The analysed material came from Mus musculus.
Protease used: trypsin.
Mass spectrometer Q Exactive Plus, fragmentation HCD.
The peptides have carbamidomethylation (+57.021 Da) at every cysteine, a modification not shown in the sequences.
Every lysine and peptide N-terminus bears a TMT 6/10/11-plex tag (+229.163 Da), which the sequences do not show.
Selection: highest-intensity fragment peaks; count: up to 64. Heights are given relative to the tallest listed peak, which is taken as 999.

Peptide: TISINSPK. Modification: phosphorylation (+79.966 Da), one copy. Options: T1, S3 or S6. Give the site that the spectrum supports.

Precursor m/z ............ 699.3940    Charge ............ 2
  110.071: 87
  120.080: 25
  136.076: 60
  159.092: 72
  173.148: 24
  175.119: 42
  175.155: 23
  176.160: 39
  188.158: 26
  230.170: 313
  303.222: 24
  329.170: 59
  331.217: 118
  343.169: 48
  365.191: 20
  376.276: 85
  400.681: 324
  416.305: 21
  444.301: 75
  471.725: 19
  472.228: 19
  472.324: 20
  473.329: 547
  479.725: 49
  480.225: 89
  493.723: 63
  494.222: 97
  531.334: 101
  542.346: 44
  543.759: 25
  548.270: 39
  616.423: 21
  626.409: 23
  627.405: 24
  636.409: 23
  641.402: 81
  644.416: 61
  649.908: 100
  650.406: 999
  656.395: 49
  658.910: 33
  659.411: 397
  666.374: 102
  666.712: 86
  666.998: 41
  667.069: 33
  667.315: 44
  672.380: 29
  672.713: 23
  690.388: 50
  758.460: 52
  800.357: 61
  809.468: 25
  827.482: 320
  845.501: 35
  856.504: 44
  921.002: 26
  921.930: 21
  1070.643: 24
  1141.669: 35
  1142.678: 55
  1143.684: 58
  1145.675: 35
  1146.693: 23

The location is S6: TISINS[Phospho]PK. Checked against b3 at 531.334, b4 at 644.416 and b5 at 758.460: S6 fits, no fit for S3. The fragment evidence, b1 at 331.217, b2 at 444.301 and b3 at 531.334, agrees with S6 but not with T1.

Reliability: 99%
Matched peaks: tag ion 230.170, a1 303.222, b1 331.217, y1 376.276, a2 416.305, b2 444.301, y2 473.329, b3 531.334, y3-H3PO4 542.346, a4 616.423, b4-H2O 626.409, b4 644.416, p-H3PO4 2+ 650.406, y4-H3PO4 656.395, p-H2O 2+ 690.388, b5 758.460, b6-H3PO4 827.482, y6-H3PO4 856.504